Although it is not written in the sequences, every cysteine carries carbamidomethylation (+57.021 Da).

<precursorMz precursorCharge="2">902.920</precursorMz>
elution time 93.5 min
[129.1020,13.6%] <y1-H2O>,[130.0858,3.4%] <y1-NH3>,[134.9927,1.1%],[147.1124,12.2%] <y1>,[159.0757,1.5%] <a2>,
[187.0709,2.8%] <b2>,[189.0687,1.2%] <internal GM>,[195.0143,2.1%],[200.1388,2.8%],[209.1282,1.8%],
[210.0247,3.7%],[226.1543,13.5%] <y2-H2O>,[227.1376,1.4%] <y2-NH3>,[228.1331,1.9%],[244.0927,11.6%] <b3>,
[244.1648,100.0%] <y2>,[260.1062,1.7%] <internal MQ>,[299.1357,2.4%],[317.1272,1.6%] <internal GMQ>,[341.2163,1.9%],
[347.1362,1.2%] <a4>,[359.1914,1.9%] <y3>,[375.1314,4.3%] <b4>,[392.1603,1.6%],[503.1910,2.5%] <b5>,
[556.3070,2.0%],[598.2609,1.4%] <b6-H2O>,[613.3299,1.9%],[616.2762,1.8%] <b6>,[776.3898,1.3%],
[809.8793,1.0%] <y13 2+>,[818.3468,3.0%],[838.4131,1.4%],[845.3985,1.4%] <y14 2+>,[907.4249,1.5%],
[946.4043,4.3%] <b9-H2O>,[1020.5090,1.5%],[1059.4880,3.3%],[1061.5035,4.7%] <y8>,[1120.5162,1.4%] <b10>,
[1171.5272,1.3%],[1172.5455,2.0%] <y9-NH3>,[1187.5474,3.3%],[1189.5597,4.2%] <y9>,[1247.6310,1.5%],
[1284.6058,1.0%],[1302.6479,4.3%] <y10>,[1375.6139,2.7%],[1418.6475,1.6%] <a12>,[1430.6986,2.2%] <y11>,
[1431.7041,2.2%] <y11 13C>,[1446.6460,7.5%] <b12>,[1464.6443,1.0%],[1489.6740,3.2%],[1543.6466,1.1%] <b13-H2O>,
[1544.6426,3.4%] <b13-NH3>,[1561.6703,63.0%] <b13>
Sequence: DAGMQLQGYRYYDPK, probability 99%
Theoretical neutral mass: 1803.8250 Da
Cleavages seen: 11 of 14
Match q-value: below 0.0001
Observed mass: 1803.825 Da

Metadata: Species in the dataset: Homo sapiens and Mus musculus. Enzyme: trypsin. The instrument used was Q Exactive.